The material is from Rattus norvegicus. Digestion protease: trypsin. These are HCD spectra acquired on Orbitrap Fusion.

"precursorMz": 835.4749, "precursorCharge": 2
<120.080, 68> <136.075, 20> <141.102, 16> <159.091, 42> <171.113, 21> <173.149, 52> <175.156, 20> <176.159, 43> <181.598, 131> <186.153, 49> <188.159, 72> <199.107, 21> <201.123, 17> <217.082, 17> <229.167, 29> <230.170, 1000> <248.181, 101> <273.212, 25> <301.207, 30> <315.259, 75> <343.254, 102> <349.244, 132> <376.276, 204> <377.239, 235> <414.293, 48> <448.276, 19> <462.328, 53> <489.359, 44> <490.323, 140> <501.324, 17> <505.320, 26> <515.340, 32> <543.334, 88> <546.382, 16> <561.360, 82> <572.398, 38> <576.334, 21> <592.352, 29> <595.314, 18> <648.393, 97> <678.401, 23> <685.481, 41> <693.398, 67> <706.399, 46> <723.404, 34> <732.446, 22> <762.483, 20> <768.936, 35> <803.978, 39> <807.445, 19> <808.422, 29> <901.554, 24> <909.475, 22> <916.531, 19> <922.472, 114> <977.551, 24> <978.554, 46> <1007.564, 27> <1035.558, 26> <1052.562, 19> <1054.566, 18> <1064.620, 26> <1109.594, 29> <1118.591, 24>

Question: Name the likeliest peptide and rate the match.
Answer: [TMT6plex]-FLASLTDTSEK[TMT6plex] (99%)

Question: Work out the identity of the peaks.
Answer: imm F = 120.080; tag ion = 230.170; a1 = 349.244; y1 = 376.276; b1 = 377.239; a2 = 462.328; b2 = 490.323; y2 = 505.320; b3 = 561.360; y3 = 592.352; b4 = 648.393; y4 = 693.398; y5 = 808.422; y6 = 909.475; b7 = 977.551; y8 = 1109.594

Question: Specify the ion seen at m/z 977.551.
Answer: The peak at m/z 977.551 is assigned to b7, which represents the first 7 residues (FLASLTD), charge 1+.

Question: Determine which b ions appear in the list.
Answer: b1, b2, b3, b4 and b7.